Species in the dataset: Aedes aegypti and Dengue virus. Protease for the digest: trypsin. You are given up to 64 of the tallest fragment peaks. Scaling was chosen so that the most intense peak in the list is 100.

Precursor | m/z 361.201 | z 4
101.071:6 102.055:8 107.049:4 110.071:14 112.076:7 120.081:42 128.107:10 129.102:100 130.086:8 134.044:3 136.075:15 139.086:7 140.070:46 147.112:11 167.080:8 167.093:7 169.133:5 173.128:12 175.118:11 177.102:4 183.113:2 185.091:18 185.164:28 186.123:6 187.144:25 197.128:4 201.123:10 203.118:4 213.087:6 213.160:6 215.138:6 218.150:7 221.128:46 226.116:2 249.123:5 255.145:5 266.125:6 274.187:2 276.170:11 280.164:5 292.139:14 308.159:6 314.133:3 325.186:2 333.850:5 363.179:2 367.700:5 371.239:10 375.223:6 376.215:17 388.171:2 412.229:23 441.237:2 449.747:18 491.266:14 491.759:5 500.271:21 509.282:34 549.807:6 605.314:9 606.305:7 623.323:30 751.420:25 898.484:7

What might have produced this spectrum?
ETLVTFKNPH[Carbamidomethyl]AK
Conf.: 90%

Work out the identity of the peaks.
147.112 [y1], 218.150 [y2], 412.229 [y3], 509.282 [y4], 255.145 [y4++], 623.323 [y5], 751.420 [y6], 376.215 [y6++], 898.484 [y7], 449.747 [y7++], 500.271 [y8++], 333.850 [y8+++], 549.807 [y9++], 129.102 [y1-H2O], 130.086 [y1-NH3], 201.123 [y2-NH3], 367.700 [y6-NH3++], 441.237 [y7-NH3++], 491.266 [y8-H2O++], 491.759 [y8-NH3++], 213.087 [b2-H2O], 102.055 [a1], 185.164 [int. LV-CO], 187.144 [int. TL-CO], 197.128 [int. TL-H2O], 213.160 [int. LV], 215.138 [int. TL], 221.128 [int. TF-CO], 249.123 [int. TF], 266.125 [int. H[Carbamidomethyl]A], 276.170 [int. FK], 292.139 [int. PH[Carbamidomethyl]], 363.179 [int. PH[Carbamidomethyl]A], 110.071 [immonium H], 120.081 [immonium F]

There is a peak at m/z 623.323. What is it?
The signal at m/z 623.323 is annotated y5: the last 5 residues (NPHAK), charge 1+.